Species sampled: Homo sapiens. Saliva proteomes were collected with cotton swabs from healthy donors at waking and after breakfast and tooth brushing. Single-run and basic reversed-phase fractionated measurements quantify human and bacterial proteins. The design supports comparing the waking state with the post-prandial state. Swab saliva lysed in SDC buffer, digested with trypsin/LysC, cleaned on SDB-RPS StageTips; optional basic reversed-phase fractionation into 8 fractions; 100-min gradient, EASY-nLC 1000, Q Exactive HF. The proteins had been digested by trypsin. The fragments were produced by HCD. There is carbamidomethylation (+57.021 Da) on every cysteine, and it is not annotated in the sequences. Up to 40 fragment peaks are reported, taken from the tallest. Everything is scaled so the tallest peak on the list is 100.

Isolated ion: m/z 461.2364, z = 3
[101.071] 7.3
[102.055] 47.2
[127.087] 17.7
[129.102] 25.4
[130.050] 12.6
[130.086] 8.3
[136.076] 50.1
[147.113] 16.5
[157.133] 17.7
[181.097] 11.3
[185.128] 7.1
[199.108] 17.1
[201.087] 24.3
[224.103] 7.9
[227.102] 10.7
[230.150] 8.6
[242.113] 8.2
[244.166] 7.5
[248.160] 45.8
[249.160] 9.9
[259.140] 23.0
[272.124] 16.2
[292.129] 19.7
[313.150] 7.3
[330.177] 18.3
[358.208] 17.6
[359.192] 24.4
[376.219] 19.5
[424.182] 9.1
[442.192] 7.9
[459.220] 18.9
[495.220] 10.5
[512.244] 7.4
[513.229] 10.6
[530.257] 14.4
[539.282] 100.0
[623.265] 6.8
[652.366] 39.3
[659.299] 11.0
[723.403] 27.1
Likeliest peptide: [Carbamyl]-SKAEAEALYQTK
How sure: confident, 99%
Lower-ranked matches: -
Modified residues: carbamylation on the N-terminus; Calculated monoisotopic mass: 1380.6885 Da; Precursor error: -0.8 ppm; Matched intensity: 84%
Labelled peaks: 101.071 -> immonium Q | 102.055 -> immonium E | 129.102 -> y1-H2O | 130.086 -> y1-NH3 | 136.076 -> immonium Y | 147.113 -> y1 | 157.133 -> int. AL-CO | 185.128 -> int. AL | 201.087 -> int. AE | 230.150 -> y2-H2O | 242.113 -> b2-NH3 | 248.160 -> y2 | 259.140 -> b2 | 272.124 -> int. AEA | 292.129 -> int. YQ | 313.150 -> b3-NH3 | 330.177 -> b3 | 358.208 -> y3-H2O | 359.192 -> y3-NH3 | 376.219 -> y3 | 442.192 -> b4-NH3 | 459.220 -> b4 | 512.244 -> b5-H2O | 513.229 -> b5-NH3 | 530.257 -> b5 | 539.282 -> y4 | 652.366 -> y5 | 659.299 -> b6 | 723.403 -> y6